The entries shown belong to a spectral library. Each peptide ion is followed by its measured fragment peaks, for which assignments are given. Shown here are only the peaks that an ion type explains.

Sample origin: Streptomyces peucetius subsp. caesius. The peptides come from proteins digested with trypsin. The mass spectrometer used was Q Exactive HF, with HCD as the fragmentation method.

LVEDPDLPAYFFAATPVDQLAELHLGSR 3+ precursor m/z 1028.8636
213.087	38	internal-DP
213.160	54	b2
298.175	8	internal-TPV
312.154	8	internal-PVD
319.173	24	y3
326.172	24	internal-PDL
328.114	17	internal-DPD
332.161	23	internal-PAY
342.202	11	b3
432.259	21	y4
441.199	8	internal-VEDP
451.233	15	internal-AELH
457.230	13	b4
479.230	18	internal-PAYF
569.315	30	y5
626.296	12	internal-PAYFF
657.324	10	internal-PDLPAY
682.402	22	y6
697.334	18	internal-PAYFFA
717.882	12	y13^2
782.394	16	b7
811.437	14	y7
882.481	27	y8
995.558	13	y9
1123.623	24	y10
1152.088	8	y21^2
1238.652	18	y11
1434.774	100	y13
1535.813	28	y14
1606.865	18	y15
1677.902	26	y16
1824.968	16	y17
Reliability: high, 99%

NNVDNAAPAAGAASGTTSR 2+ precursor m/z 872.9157
175.120	6	y1
229.094	22	b2
328.159	10	b3
540.206	9	b5-NH3
611.246	8	b6-NH3
682.279	8	b7-NH3
807.399	11	y9
878.443	7	y10
1046.524	100	y12
1117.561	26	y13
1188.604	7	y14
1302.632	4	y15
1417.664	12	y16
Reliability: high, 99%

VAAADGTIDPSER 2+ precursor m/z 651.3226
115.087	10	internal-AA-CO
143.081	11	internal-AA
143.118	27	a2
171.113	59	b2
175.119	16	y1
242.150	28	b3
258.109	6	internal-AAD
428.218	7	b5
471.223	6	y4-NH3
488.247	100	y4
603.275	20	y5
716.359	9	y6
874.425	27	y8
989.451	19	y9
1060.489	16	y10
Reliability: high, 99%